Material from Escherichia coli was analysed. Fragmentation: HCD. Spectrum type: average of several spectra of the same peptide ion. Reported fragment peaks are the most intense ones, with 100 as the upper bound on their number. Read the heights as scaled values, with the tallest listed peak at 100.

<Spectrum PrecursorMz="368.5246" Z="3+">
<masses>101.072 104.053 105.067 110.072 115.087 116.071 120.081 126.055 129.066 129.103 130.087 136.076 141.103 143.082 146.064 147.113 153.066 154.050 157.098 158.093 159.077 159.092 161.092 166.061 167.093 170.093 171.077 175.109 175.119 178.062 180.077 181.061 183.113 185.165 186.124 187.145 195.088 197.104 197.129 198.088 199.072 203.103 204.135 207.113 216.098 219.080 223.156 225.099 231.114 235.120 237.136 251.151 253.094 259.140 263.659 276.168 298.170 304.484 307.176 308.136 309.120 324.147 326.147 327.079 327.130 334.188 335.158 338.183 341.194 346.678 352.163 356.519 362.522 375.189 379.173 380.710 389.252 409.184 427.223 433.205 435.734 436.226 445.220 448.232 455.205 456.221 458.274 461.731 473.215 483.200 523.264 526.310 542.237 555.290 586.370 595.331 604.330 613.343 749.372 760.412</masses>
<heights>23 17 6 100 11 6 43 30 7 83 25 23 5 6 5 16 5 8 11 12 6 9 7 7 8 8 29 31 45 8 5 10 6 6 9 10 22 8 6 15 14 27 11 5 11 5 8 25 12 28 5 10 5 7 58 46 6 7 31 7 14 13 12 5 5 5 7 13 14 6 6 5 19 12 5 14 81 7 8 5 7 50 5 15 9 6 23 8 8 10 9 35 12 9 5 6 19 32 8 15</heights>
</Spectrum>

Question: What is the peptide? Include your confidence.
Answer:
  QSQFSHITR, probability 0.99

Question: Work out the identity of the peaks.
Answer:
mz,ion
101.072,a1
110.072,Imm-H
120.081,Imm-F
158.093,y1-NH3
175.119,y1
186.124,y3-H2O²⁺
197.104,int(SH-CO)
198.088,b2-H2O
199.072,b2-NH3
216.098,b2
223.156,int(HI-CO)
225.099,int(SH)
251.151,int(HI)
259.140,y2-NH3
263.659,y4²⁺
276.168,y2
298.170,y5-H2O²⁺
307.176,y5²⁺
326.147,b3-H2O
327.130,b3-NH3
338.183,int(SHI)
362.522,precursor-H2O³⁺
380.710,y6²⁺
389.252,y3
435.734,y7-H2O²⁺
436.226,y7-NH3²⁺
456.221,b8-H2O²⁺
473.215,b4-H2O
526.310,y4
595.331,y5-H2O
613.343,y5
760.412,y6

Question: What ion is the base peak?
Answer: What appears at m/z 110.072 is Imm-H, namely the immonium ion of histidine.